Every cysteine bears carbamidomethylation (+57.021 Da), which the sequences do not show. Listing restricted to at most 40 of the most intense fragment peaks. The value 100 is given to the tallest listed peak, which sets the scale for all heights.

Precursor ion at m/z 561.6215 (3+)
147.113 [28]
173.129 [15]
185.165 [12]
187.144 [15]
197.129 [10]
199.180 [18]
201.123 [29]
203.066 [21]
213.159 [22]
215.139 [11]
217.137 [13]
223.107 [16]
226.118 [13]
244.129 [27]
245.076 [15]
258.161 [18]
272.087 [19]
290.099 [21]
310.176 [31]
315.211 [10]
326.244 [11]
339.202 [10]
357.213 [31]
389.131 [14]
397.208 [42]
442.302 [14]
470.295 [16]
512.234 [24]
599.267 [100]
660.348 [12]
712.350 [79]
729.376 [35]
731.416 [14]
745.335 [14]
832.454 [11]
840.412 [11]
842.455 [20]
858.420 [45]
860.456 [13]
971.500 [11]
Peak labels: 147.113 y(1), 173.129 internal IS-CO, 201.123 internal IS, 203.066 internal SD, 226.118 b(2)-H2O, 244.129 b(2), 245.076 internal DE, 272.087 internal SDS-H2O, 290.099 internal SDS, 310.176 y(2), 339.202 b(3)-H2O, 357.213 b(3), 389.131 internal SGDE, 397.208 y(3), 442.302 a(4), 470.295 b(4), 512.234 y(4), 599.267 y(5), 712.350 y(6), 729.376 b(7), 840.412 b(8)-H2O, 858.420 b(8), 971.500 b(9)
Possible peptides:
#1 KDIISGDEIISDSYK	99%
Calculated monoisotopic mass: 1681.8410 Da
Explained intensity: 73%
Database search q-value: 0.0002
Source protein: Translationally-controlled tumor protein homolog (TCTP, Q2VET3)
Position in protein: 5-19
Organism: Madurella mycetomatis
Precursor neutral mass: 1681.843 Da
Stretches of unproven order: K1-D2, S5-D7

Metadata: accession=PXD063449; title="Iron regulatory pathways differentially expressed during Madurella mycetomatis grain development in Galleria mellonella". Sample organism: Madurella mycetomatis. The sample: strain: MM55; material: mycelia; treatment: iron limitation; time: 7 days; medium: iron-deplete yeast nitrogen base with glucose and glutamine, pH 6.5; extract: SDS lysate, FASP tryptic digest. Enzymatic digestion was performed using trypsin. MS/MS on Q Exactive, fragmentation by HCD.